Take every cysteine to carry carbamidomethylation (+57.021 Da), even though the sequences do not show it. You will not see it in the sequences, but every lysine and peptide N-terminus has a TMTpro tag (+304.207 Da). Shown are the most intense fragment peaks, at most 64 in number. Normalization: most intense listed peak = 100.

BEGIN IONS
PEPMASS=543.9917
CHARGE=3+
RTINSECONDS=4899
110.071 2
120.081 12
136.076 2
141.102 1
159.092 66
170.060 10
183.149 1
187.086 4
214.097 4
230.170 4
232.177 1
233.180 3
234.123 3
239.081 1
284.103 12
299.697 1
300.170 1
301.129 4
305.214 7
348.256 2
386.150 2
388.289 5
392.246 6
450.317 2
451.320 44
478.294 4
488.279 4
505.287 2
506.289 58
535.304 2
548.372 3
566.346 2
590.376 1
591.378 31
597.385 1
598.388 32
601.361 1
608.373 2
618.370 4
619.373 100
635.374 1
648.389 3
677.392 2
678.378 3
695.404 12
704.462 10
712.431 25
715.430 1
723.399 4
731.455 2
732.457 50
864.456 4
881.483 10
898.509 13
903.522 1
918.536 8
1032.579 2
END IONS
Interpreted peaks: 451.32 y1, 598.39 y2, 299.70 y2²⁺, 712.43 y3, 898.51 y4, 392.25 b1, 506.29 b2, 619.37 b3, 732.46 b4, 918.54 b5, 1032.58 b6, 695.40 y3-NH3, 881.48 y4-NH3, 488.28 b2-H2O, 601.36 b3-H2O, 715.43 b4-NH3, 478.29 a2, 591.38 a3, 704.46 a4, 300.17 int IW, 301.13 int WN, 120.08 imm(F), 159.09 imm(W), 305.21 tag ion
Rank 1: SNLIWNFK [high]
Modified residues: only the fixed ones | Elemental formula: C65[13C]14H122N14[15N]4O18 | Error: -0.2 ppm | Explained intensity: 84% | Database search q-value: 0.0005 | Protein: DnaJ heat shock protein family (Hsp40) member C13 (Dnajc13, A0A8I6AFJ7) | Precursor neutral mass: 1628.953 Da | Residues the ladder does not order: none

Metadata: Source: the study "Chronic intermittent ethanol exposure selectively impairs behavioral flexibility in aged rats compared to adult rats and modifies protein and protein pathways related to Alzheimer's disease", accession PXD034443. The sample is from Rattus norvegicus. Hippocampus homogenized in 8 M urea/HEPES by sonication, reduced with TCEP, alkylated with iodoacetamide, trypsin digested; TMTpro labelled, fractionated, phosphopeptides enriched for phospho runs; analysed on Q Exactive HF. Sample conditions: material: hippocampus; time: aged (70 weeks old at start); tmt mix: ethanol gavage and water gavage rats; fraction: 23. Proteins were subjected to digestion with trypsin. The instrument used was Q Exactive HF.